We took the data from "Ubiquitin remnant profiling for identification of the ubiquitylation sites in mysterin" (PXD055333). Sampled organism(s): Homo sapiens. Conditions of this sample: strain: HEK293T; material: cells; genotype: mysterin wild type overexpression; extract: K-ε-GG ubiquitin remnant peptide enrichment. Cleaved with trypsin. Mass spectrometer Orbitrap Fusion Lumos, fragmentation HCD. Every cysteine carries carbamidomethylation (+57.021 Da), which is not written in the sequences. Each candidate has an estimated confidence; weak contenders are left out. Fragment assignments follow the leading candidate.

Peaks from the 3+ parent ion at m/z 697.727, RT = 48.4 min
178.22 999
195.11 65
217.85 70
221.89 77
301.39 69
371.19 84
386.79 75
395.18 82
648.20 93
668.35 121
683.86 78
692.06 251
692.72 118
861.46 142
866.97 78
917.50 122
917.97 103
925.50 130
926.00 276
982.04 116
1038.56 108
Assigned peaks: {"y5": 668.35, "y7 +K[GG]Q": 1038.56, "y10++ +TQV": 683.86, "y13++ +EIL": 861.46, "y14++ +Q": 925.50, "y15++ +I": 982.04, "prec-NH3+++": 692.06, "int(IQE)": 371.19, "y14++ isotope": 926.00}
Match: KIQEILTQVK[GG]QHQQQK
Conf.: 85%
PTMs: a diglycine remnant of ubiquitin on K10; Calculated monoisotopic mass: 2090.1596 Da; Bond coverage: 6 of 15; Organism: Homo sapiens; Residues whose order the peaks leave open: E4-L6, T7-V9, K10-Q11, H12-K16